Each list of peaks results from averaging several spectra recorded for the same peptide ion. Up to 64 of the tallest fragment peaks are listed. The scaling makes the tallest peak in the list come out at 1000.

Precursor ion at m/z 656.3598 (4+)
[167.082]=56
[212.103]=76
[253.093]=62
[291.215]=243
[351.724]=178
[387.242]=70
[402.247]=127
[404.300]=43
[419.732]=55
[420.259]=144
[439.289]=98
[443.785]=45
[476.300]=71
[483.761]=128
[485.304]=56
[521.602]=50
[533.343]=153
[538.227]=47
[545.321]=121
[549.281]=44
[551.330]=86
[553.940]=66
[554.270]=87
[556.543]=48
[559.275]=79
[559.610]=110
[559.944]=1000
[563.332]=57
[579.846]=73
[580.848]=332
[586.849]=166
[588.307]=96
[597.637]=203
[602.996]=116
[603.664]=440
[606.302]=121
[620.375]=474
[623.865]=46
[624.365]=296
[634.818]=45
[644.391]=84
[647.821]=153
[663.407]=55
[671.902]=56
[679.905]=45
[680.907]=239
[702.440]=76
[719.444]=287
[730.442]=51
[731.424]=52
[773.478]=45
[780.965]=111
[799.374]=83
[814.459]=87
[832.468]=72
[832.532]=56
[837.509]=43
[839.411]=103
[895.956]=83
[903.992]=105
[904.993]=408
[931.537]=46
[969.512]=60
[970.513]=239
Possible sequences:
1) [iTRAQ4plex]-K[iTRAQ4plex]YEEQMNTLHDLIVSLEK[iTRAQ4plex] (99%)
Mods: an iTRAQ 4-plex tag on the N-terminus, an iTRAQ 4-plex tag on K1 and an iTRAQ 4-plex tag on K18; Cleavages seen: 12 of 17; Order taken from the database: K1-E4, T8-H10
Assignments:
mz,ion
559.94,b11^3
620.38,y4
719.44,y5
291.22,y1
597.64,b12^3
647.82,b8-H2O^2
533.34,y3
420.26,y2
483.76,b5^2
402.25,y2-H2O
606.30,b7^2
839.41,b11^2
895.96,b12^2
253.09,HD internal
832.53,y6
419.73,b4^2
521.60,b10^3
549.28,b6^2

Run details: Derived from Plasmodium falciparum. Fragmentation = HCD.